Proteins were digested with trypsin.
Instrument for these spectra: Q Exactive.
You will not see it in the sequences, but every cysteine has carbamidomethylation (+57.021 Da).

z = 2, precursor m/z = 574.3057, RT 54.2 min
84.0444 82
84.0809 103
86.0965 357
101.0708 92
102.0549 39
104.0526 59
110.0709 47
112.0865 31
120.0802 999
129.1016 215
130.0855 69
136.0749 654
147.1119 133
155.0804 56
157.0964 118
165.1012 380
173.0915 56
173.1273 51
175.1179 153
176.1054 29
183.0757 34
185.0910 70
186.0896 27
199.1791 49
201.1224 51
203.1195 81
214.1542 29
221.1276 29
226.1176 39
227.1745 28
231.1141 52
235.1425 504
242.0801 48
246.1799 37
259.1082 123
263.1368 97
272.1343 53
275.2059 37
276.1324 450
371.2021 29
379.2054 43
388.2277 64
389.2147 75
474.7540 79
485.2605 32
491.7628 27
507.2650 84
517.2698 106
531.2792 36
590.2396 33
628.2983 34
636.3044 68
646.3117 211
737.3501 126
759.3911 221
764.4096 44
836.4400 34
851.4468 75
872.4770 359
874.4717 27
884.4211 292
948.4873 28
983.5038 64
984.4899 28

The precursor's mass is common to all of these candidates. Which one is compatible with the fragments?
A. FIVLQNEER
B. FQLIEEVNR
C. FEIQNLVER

It is B, FQLIEEVNR.

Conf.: 99%
Peaks accounted for: 175.1179 -> y1 | 388.2277 -> y3 | 517.2698 -> y4 | 646.3117 -> y5 | 759.3911 -> y6 | 872.4770 -> y7 | 276.1324 -> b2 | 389.2147 -> b3 | 272.1343 -> y2-17 | 628.2983 -> y5-18 | 983.5038 -> y8-17 | 491.7628 -> y8-18^2 | 259.1082 -> b2-17 | 371.2021 -> b3-18 | 199.1791 -> internal-LI-28 | 227.1745 -> internal-LI | 485.2605 -> internal-LIEE | 84.0444 -> immonium E-18 | 86.0965 -> immonium L/I | 101.0708 -> immonium Q | 102.0549 -> immonium E | 112.0865 -> immonium R-17 | 120.0802 -> immonium F
Looks chimeric with: YVFTEQGFR (2+, m/z 573.78): 263.1368 -> b2 | 379.2054 -> y3 | 507.2650 -> y4 | 636.3044 -> y5 | 737.3501 -> y6 | 884.4211 -> y7